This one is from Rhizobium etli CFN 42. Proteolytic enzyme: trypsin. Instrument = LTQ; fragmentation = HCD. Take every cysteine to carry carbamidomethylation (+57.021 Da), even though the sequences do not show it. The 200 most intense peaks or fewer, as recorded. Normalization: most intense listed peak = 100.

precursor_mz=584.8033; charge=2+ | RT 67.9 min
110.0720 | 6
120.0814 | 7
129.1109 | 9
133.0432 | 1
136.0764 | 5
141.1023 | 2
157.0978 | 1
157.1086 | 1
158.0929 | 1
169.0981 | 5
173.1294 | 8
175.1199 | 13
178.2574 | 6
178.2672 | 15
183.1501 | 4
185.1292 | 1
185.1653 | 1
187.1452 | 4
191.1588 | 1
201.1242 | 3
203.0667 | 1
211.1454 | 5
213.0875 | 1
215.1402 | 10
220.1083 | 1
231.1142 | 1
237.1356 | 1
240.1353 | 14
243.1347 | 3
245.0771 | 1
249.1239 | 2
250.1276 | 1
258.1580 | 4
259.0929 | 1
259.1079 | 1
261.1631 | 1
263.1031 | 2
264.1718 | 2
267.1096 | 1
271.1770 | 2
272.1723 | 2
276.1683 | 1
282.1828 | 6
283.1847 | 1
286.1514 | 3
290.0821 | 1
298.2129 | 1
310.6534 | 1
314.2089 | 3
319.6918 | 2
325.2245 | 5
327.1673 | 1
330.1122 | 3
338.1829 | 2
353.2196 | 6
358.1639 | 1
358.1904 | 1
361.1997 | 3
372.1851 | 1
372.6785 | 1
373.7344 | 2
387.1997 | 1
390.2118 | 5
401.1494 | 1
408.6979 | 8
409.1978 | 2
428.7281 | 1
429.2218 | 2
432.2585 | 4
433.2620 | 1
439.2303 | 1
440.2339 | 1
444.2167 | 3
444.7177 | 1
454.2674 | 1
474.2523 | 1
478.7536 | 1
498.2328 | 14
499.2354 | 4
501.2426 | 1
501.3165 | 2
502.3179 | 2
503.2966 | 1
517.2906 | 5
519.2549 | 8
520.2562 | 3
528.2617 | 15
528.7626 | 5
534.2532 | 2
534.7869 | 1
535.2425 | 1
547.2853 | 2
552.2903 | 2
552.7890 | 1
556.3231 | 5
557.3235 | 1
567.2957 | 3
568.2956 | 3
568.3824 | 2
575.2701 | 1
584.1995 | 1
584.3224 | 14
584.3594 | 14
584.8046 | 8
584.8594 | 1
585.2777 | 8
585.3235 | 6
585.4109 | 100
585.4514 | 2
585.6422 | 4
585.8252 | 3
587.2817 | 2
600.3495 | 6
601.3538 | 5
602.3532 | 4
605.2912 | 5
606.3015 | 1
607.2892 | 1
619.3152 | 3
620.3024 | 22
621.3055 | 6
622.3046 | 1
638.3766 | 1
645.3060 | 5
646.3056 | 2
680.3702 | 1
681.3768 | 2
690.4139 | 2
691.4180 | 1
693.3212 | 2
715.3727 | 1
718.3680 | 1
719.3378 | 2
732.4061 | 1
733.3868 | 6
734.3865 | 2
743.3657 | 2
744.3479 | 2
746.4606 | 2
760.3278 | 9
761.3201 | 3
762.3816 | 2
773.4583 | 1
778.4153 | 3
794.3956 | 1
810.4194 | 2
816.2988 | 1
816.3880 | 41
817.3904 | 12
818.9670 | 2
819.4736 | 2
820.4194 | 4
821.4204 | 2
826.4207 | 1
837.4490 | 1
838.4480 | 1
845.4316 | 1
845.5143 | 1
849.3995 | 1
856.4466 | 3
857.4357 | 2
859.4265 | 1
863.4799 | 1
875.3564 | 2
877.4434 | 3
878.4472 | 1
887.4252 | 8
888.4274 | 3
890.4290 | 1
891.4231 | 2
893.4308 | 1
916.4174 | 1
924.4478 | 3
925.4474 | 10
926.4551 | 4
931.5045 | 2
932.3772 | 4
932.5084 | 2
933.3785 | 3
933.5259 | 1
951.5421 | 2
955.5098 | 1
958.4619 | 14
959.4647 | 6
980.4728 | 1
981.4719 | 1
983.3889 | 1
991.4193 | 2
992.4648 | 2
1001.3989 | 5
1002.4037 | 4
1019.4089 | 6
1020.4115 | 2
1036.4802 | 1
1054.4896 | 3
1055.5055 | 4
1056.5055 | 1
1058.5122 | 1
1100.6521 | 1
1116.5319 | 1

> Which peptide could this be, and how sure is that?
LPAAPGDDGISR - 99%

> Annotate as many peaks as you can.
y1-H2O = 157.1086; y1-NH3 = 158.0929; y1 = 175.1199; a2 = 183.1501; b2 = 211.1454; internal PAA = 240.1353; b3-H2O = 264.1718; b3 = 282.1828; b3 M+1 = 283.1847; a4 = 325.2245; b4 = 353.2196; y8(2+) = 408.6979; y8(2+) M+1 = 409.1978; y4 = 432.2585; y4 M+1 = 433.2620; y9(2+) = 444.2167; y9(2+) M+1 = 444.7177; y11-H2O(2+) = 519.2549; y11(2+) = 528.2617; y11(2+) M+1 = 528.7626; y5 = 547.2853; precursor(2+) = 584.8046; y7 = 719.3378; y8 = 816.3880; y8 M+1 = 817.3904; y9 = 887.4252; y9 M+1 = 888.4274; y10 = 958.4619; y10 M+1 = 959.4647
Likely co-fragmented peptide: REPDFDDGSLTENTR, 3+, precursor 584.60. Ions: y2 = 276.1683; b2 = 286.1514; y3 = 390.2118; b4 = 498.2328; y5 = 620.3024; b5 = 645.3060; y6 = 733.3868; b6 = 760.3278; y7 = 820.4194; b7 = 875.3564; y8 = 877.4434; b8 = 932.3772; y9 = 992.4648; b9 = 1019.4089